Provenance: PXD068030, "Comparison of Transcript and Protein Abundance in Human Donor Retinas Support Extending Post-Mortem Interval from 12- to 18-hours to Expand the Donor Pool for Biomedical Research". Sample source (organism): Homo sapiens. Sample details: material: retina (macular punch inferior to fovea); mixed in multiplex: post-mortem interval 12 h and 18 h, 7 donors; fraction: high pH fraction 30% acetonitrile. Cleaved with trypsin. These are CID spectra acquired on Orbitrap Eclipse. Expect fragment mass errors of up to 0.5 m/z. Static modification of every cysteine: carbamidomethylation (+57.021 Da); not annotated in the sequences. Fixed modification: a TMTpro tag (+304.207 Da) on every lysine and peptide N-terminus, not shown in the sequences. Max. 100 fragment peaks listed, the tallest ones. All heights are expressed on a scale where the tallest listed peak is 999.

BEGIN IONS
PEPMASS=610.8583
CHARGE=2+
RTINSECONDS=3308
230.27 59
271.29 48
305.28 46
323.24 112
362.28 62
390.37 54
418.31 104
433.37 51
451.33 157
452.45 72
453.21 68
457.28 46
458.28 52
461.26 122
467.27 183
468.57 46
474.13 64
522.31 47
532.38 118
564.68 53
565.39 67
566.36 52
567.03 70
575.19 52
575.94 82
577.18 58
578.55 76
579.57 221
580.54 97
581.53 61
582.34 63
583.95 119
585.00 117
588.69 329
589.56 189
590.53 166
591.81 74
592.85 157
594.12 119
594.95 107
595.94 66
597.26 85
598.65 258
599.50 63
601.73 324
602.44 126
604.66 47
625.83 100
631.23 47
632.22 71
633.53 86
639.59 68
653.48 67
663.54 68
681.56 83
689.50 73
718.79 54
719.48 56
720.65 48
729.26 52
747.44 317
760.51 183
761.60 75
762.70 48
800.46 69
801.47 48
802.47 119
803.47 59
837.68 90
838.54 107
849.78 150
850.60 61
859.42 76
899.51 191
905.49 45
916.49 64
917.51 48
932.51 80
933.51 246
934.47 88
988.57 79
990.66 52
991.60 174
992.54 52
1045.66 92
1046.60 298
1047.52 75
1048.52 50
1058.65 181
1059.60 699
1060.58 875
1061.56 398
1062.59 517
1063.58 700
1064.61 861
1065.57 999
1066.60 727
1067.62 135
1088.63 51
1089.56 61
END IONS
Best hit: GVATNWLR
Probability correct: 90%
Close rivals: none in contention
Modified residues: only the fixed ones; Bonds covered: 7 of 7; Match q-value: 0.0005; Protein match: NADPH--cytochrome P450 reductase (POR, P16435); Species: Homo sapiens; Neutral mass: 1219.702 Da; Order not fixed by the main ion series: none
Fragment matches: 362.28 [b1]; 433.37 [a2]; 457.28 [y3-NH3]; 461.26 [b2]; 532.38 [b3]; 601.73 [parent-H2O 2+]; 633.53 [b4]; 719.48 [a5]; 747.44 [b5]; 760.51 [y6]; 761.60 [y6 13C]; 859.42 [y7]; 905.49 [a6]; 916.49 [b6-NH3]; 917.51 [b6-NH3 13C]; 933.51 [b6]; 934.47 [b6 13C]; 1046.60 [b7]; 1047.52 [b7 13C]